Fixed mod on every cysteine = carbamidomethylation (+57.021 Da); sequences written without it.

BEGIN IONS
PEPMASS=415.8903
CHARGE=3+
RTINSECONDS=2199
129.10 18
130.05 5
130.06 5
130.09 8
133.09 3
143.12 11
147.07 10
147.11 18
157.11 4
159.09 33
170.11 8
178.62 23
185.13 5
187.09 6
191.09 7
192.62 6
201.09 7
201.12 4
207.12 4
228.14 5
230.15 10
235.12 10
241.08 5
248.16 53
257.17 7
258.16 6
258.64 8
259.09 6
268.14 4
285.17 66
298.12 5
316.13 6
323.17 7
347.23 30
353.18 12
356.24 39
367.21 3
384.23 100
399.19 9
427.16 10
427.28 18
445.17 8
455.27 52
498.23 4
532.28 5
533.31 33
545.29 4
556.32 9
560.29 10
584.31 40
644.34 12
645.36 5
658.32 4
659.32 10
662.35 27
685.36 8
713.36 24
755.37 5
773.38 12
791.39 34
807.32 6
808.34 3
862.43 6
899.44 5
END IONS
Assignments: 147.11 is y1 | 248.16 is y2 | 347.23 is y3 | 533.31 is y4 | 662.35 is y5 | 791.39 is y6 | 862.43 is y7 | 285.17 is b2 | 384.23 is b3 | 192.62 is b3²⁺ | 455.27 is b4 | 228.14 is b4²⁺ | 584.31 is b5 | 713.36 is b6 | 899.44 is b7 | 129.10 is y1-H2O | 130.09 is y1-NH3 | 230.15 is y2-H2O | 258.64 is y4-NH3²⁺ | 644.34 is y5-H2O | 773.38 is y6-H2O | 268.14 is b2-NH3 | 367.21 is b3-NH3 | 257.17 is a2 | 356.24 is a3 | 427.28 is a4 | 556.32 is a5 | 685.36 is a6 | 201.09 is internal AE | 201.12 is internal VT | 241.08 is internal EE-H2O | 259.09 is internal EE | 298.12 is internal EW-H2O | 316.13 is internal EW | 427.16 is internal EEW-H2O | 445.17 is internal EEW | 159.09 is W immonium
Peptide candidates:
  RQVAEEWVTK 99%
Formula: C55H88N16O17; Intensity explained: 79%; Bond coverage: 8 of 9; Species: Homo sapiens; Observed mass: 1244.649 Da

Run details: Species sampled: Homo sapiens. Proteins were subjected to digestion with trypsin. Fragmentation was carried out by HCD.